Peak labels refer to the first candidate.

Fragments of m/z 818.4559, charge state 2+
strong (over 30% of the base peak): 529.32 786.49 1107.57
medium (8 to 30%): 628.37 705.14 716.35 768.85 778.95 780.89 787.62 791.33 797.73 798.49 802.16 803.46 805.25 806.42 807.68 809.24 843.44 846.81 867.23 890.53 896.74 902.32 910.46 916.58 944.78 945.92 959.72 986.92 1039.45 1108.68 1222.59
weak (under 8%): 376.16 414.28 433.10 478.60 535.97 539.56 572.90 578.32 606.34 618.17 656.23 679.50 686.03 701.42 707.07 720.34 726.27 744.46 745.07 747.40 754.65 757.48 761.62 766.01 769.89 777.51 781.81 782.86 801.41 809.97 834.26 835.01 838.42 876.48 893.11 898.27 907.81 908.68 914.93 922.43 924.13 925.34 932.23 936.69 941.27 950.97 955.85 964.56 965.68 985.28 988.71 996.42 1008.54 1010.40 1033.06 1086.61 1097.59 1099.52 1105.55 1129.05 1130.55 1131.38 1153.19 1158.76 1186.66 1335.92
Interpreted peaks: 1107.57 = y10, 1222.59 = y11, 414.28 = b2, 529.32 = b3, 910.46 = b8, 1186.66 = b10, 922.43 = y8-NH3, 1108.68 = y10+i
What it could be:
1) [TMT6plex]-ALDPAAAAYLFQR	confident
Modifications: a TMT 6/10/11-plex tag on the N-terminus
Molecular formula: C73[13C]4H119N18[15N]O20
Precursor mass error: -0.7 ppm
Matched intensity: 21%
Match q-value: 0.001
Precursor neutral mass: 1634.897 Da

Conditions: Sample origin: Homo sapiens. Sample details: fraction: 17. The proteins underwent trypsin digestion. Instrument: Orbitrap Fusion Lumos; fragmentation: CID. Fragment tolerance: 0.5 m/z.